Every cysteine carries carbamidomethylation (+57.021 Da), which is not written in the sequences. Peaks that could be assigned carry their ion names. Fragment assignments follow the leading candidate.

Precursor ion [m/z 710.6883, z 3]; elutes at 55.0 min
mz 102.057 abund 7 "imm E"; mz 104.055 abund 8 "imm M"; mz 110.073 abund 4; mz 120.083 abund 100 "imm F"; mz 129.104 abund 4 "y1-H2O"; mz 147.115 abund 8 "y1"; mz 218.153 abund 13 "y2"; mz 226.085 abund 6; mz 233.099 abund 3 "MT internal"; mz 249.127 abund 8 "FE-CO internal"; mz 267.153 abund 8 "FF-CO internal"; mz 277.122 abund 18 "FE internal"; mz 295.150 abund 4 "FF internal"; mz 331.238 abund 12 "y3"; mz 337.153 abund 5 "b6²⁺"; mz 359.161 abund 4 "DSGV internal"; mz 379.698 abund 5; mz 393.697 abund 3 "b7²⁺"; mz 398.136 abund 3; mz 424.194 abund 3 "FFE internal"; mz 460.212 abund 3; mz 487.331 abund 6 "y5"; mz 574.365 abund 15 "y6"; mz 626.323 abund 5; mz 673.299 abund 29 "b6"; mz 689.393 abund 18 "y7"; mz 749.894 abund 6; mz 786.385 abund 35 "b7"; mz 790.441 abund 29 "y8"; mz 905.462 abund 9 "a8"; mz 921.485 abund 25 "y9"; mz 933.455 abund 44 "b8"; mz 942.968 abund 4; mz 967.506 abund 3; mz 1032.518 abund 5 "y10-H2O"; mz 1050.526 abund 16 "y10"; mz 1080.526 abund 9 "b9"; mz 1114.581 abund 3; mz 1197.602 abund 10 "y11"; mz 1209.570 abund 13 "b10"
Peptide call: TREGNDLFFEMTDSGVIAK (confidence 0.99)
Monoisotopic mass: 2129.0099 Da; Share of listed intensity explained: 91%; Bond coverage: 12 of 18; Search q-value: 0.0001; Source protein: ATP synthase subunit beta (atpD, A0A2X0QPK8); Location: 195-213; Organism: Brochothrix thermosphacta; Observed mass: 2129.043 Da

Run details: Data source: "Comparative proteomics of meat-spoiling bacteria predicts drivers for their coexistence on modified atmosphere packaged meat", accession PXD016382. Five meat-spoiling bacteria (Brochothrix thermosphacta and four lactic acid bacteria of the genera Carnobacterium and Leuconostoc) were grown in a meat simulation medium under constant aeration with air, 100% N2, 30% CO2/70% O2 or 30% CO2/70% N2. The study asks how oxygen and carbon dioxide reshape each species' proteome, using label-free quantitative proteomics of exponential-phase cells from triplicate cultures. Experimental condition: material: bacterial cells; medium: meat simulation medium; time: exponential growth phase. Peptides were produced with trypsin as the protease. Mass spectrometer: Q Exactive HF-X. Fragmentation method: HCD.